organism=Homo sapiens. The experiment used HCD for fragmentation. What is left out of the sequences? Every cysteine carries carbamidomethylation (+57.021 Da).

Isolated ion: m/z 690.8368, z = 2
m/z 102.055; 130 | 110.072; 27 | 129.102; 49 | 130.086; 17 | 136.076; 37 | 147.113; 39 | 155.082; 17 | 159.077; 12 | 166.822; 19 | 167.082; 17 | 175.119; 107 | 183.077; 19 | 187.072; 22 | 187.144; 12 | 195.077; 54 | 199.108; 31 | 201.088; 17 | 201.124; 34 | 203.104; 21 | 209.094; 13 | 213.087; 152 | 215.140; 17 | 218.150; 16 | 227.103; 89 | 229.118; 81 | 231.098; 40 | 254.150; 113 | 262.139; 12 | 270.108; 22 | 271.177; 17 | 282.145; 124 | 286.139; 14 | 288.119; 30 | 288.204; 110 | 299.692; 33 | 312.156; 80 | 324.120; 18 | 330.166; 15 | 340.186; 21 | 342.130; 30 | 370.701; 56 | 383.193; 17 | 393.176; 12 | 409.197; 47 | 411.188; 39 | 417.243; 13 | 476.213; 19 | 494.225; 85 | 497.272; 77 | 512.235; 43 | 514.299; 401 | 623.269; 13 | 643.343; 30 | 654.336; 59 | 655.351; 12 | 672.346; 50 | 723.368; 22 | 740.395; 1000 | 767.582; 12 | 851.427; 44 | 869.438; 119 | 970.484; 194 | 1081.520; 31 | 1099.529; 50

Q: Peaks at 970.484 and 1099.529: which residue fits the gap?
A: Taking the difference yields 129.045, in agreement with glutamate (E), residue mass 129.043.

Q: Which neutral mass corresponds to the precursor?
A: The neutral mass is 1379.659 Da, from (m/z − 1.00728) × 2.

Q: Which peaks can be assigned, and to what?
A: {"740.395": "y6+", "514.299": "y4+", "970.484": "y8+", "213.087": "internal-ET-H2O", "102.055": "immonium E", "282.145": "b3+", "869.438": "y7+", "254.150": "a3+", "288.204": "y2+", "175.119": "y1+", "227.103": "internal-EP", "494.225": "b5-H2O+", "229.118": "internal-VE", "312.156": "internal-VET-H2O", "497.272": "y4-NH3+", "370.701": "y6++", "1099.529": "y9+", "851.427": "y7-H2O+", "512.235": "b5+", "231.098": "internal-ET", "411.188": "b4+", "201.124": "internal-VE-CO", "199.108": "internal-EP-CO", "1081.520": "y9-H2O+", "643.343": "y5+", "723.368": "y6-NH3+", "340.186": "internal-PEL", "203.104": "internal-ET-CO", "183.077": "b2+", "271.177": "y2-NH3+", "383.193": "a4+", "155.082": "a2+", "330.166": "internal-VET", "417.243": "y3+", "209.094": "internal-EP-H2O", "623.269": "b6-H2O+", "393.176": "b4-H2O+"}

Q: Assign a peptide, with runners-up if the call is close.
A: (-17.03)-QAVETEPEPELR - 0.99

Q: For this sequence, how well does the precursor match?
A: Error in ppm: +1.6 (calculated m/z 690.8357).

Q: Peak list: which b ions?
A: b2, b3, b4 and b5.

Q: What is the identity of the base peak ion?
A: m/z 740.395 is y6+: the last 6 residues (PEPELR), charge 1+.

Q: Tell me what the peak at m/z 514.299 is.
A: The ion y4+ gives the peak at m/z 514.299; it corresponds to the last 4 residues (PELR), charge 1+.